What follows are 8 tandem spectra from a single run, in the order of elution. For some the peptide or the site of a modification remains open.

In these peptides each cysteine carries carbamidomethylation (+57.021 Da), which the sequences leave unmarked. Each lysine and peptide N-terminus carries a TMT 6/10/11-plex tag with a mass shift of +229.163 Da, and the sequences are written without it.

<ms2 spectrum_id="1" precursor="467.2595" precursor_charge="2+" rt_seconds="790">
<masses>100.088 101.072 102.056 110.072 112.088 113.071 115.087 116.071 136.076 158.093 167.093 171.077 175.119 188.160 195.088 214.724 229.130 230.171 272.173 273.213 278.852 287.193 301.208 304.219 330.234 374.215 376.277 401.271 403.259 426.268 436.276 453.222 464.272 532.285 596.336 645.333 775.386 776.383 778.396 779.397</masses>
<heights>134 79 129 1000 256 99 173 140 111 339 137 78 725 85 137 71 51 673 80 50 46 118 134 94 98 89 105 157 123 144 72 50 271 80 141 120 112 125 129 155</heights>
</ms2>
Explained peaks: -
Match: unidentified

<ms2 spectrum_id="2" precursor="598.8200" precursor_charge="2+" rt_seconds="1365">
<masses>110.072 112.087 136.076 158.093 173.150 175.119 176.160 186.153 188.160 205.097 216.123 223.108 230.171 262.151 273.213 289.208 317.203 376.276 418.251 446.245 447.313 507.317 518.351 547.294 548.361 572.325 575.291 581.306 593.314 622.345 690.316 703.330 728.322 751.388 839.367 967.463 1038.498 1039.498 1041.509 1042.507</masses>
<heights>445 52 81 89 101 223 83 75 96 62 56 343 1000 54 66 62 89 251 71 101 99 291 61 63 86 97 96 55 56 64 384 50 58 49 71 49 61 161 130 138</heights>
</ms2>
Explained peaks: -
Match: no reliable match

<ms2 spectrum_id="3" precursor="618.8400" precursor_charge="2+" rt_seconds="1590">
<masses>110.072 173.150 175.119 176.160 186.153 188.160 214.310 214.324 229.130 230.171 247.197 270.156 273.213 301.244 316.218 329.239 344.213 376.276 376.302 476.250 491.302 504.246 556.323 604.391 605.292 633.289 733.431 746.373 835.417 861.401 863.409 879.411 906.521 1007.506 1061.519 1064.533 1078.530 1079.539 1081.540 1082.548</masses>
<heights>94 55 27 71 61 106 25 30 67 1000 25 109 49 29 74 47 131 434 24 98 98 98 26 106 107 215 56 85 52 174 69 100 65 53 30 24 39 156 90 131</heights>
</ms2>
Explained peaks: -
Match: unknown

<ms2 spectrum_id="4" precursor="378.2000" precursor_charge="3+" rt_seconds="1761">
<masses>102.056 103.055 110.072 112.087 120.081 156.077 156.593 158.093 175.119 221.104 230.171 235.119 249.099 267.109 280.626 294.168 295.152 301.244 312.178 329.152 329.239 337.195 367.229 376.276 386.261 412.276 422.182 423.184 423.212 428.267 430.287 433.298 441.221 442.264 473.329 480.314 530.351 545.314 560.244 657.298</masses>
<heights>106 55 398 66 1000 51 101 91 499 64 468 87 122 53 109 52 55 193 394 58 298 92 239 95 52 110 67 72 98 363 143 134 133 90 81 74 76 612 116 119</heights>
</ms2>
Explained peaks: -
Match: no reliable match

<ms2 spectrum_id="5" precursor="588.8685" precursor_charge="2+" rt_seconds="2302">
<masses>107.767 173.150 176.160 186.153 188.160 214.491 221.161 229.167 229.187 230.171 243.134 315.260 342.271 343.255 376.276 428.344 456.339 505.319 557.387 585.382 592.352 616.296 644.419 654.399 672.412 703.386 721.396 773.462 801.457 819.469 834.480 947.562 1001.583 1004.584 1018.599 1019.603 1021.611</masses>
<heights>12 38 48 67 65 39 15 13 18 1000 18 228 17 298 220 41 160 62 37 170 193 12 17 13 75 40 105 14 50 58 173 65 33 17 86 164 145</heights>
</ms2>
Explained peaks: -
Match: not identified

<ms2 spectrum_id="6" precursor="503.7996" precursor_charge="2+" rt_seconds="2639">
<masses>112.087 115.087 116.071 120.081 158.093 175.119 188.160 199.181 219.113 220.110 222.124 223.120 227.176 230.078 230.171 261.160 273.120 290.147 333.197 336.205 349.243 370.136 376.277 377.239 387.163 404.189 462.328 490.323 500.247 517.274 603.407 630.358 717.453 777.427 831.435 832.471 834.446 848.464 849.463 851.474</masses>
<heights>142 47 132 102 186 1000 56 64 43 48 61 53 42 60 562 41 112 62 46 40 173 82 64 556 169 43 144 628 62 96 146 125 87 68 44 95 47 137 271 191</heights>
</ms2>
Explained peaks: -
Match: unidentified

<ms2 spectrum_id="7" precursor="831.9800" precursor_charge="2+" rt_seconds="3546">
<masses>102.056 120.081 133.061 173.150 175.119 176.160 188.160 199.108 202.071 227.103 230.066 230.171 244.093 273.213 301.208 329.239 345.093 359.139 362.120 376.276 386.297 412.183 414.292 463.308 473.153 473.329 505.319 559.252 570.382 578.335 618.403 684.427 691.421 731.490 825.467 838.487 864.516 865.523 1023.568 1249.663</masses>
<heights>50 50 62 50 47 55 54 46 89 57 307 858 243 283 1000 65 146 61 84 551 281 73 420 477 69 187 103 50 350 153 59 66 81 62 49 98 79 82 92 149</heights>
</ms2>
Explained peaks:
102.056	Imm-E
230.171	whole tag
273.213	a1
301.208	b1
376.276	y1
386.297	a2
414.292	b2
1023.568	y7
1249.663	y9
Match: ALPEGLYAQDK (prob. 50%)

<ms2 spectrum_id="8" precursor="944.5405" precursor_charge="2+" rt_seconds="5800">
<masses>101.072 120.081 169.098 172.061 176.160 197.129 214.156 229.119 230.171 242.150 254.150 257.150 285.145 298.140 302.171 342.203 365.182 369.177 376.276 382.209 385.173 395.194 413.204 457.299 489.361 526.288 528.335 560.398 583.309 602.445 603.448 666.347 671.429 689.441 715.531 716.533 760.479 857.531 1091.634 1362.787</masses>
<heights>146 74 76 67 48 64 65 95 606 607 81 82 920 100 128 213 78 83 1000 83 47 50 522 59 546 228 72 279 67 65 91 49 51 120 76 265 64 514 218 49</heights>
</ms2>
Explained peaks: -
Match: unidentified

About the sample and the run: Sample from Mus musculus. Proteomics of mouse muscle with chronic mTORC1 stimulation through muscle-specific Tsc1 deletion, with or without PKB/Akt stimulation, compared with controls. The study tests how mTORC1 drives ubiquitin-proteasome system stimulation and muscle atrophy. The proteins underwent trypsin digestion. The mass spectrometer was Q Exactive HF.